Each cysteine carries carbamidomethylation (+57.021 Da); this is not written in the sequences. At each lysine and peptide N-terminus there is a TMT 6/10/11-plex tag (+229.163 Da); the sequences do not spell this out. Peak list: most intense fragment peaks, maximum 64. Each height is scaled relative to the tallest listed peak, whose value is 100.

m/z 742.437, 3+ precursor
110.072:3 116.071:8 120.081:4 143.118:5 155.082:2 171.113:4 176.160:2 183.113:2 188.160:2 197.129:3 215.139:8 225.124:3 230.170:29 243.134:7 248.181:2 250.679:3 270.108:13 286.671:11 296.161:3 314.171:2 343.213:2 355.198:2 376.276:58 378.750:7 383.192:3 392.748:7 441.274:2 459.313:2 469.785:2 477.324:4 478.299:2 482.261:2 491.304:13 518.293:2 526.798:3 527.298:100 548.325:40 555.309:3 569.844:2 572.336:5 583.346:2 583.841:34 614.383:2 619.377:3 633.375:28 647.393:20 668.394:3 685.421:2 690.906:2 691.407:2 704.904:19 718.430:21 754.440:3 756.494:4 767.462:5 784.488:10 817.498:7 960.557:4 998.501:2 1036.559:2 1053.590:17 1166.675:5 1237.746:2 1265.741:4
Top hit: ARDIVPGDIVE(me)VAVGDK (probable)
Modifications: methylation on E11; Monoisotopic mass: 2224.2833 Da; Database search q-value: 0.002; Measured neutral mass: 2224.289 Da; Residues whose order the peaks leave open: A1-D3
Fragment assignments: 143.118: internal VA-CO; 155.082: internal PG; 171.113: internal VA; 197.129: internal VP; 215.139: internal VE(me)-CO; 225.124: internal VE(me)-H2O; 230.170: cleaved tag; 243.134: internal VE(me); 270.108: internal PGD; 286.671: b3++; 296.161: internal E(me)VA-H2O; 314.171: internal E(me)VA; 343.213: b4++; 376.276: y1; 383.192: internal PGDI; 392.748: b5++; 441.274: b6++; 469.785: b7++; 482.261: internal PGDIV; 491.304: y2; 518.293: b8-H2O++; 527.298: b8++; 548.325: y3; 555.309: b3-NH3; 572.336: b3; 583.841: b9++; 633.375: b10++; 647.393: y4; 668.394: b4-NH3; 685.421: b4; 704.904: b11++; 718.430: y5; 754.440: b12++; 756.494: a5; 767.462: b5-NH3; 784.488: b5; 817.498: y6; 960.557: y7; 1036.559: b8-NH3; 1053.590: b8; 1166.675: b9; 1237.746: a10; 1265.741: b10

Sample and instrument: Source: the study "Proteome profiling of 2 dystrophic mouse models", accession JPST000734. Species of origin: Mus musculus. Sample details: strain: C57BL/6 background; material: tibialis anterior muscle; health: mixed: healthy and Duchenne muscular dystrophy models; multiplexed genotypes: wild type, mdx, mdx52 (3 mice each); fraction: IEF fraction 40. Proteolysis: trypsin. Instrument: Q Exactive; fragmentation: HCD.